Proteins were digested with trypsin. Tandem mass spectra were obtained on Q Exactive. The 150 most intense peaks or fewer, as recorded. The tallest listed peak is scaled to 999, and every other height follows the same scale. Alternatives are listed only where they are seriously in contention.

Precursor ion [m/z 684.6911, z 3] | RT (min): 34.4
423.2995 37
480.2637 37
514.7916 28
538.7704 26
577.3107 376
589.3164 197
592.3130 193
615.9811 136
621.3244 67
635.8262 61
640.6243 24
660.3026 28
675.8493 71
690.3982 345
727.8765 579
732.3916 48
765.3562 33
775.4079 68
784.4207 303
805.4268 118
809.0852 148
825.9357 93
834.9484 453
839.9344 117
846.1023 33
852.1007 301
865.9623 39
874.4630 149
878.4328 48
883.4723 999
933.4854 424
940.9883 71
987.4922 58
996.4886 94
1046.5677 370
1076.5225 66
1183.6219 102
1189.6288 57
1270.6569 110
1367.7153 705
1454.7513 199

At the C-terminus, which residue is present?
Arginine, symbol R.

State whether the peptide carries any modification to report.
No, there is none to report.

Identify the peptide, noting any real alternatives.
ATNPTLSPSHLQDLPGFTR
Match confidence: secure, 99%
Could also be: none in contention

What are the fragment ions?
480.2637 y4, 577.3107 y5, 589.3164 y16^3, 592.3130 y10^2, 635.8262 y11^2, 675.8493 y12-NH3^2, 690.3982 y6, 727.8765 y13^2, 775.4079 y14-H2O^2, 784.4207 y14^2, 805.4268 y7, 825.9357 y15-H2O^2, 834.9484 y15^2, 874.4630 y16-H2O^2, 883.4723 y16^2, 933.4854 y8, 1046.5677 y9, 1183.6219 y10, 1270.6569 y11, 1367.7153 y12, 1454.7513 y13